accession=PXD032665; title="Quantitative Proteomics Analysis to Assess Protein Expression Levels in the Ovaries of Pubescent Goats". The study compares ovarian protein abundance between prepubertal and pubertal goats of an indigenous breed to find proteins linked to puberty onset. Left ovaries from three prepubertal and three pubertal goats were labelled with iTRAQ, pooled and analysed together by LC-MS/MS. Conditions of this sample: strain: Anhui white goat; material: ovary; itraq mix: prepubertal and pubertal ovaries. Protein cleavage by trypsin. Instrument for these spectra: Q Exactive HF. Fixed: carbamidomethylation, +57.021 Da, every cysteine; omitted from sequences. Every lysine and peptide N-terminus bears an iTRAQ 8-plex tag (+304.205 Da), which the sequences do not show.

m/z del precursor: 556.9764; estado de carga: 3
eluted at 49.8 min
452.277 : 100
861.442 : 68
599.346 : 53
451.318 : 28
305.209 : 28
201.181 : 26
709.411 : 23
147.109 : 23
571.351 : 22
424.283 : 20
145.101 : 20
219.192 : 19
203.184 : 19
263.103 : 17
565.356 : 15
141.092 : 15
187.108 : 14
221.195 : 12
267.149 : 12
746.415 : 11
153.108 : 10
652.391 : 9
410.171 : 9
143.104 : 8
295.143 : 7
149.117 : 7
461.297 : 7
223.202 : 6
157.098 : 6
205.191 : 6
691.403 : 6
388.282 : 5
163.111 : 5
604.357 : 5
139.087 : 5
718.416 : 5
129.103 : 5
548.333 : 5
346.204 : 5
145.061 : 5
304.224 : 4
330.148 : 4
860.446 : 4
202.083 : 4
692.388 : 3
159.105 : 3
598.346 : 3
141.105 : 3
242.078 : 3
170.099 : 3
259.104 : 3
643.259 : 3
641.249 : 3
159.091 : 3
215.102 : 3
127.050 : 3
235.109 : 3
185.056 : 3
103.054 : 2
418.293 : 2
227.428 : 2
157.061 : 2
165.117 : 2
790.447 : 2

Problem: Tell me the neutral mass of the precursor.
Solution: Subtract 1.00728 from the m/z and multiply the result by 3: 1667.907 Da.

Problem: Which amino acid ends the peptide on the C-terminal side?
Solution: Lysine (K).

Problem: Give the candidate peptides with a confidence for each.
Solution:
#1 FFFDVGSNK: 99%

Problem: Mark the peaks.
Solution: 451.318 -> y1 +K | 565.356 -> y2 +N | 652.391 -> y3 +S | 709.411 -> y4 +G | 452.277 -> b1 +F | 599.346 -> b2 +F | 746.415 -> b3 +F | 861.442 -> b4 +D | 548.333 -> y2-NH3 | 691.403 -> y4-H2O | 692.388 -> y4-NH3 | 346.204 -> y4-H2O^2 | 424.283 -> a1 | 571.351 -> a2 | 718.416 -> a3 | 127.050 -> int(GS-H2O) | 129.103 -> int(VG-CO) | 145.061 -> int(GS) | 157.098 -> int(VG) | 187.108 -> int(DV-CO) | 202.083 -> int(SN) | 215.102 -> int(DV) | 235.109 -> int(FD-CO) | 259.104 -> int(GSN) | 263.103 -> int(FD) | 267.149 -> int(FF-CO) | 295.143 -> int(FF) | 410.171 -> int(FFD) | 305.209 -> whole tag

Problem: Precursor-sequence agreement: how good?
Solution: With a calculated m/z of 556.9784, the error comes to -3.5 ppm.

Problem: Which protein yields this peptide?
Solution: Purine rich element binding protein A (A0A8C2PBC6), residues 377 to 385; the same sequence is also encoded elsewhere (other genes: 1).

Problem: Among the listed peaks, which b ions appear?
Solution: b1, b2, b3 and b4.

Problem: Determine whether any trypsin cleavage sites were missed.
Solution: None.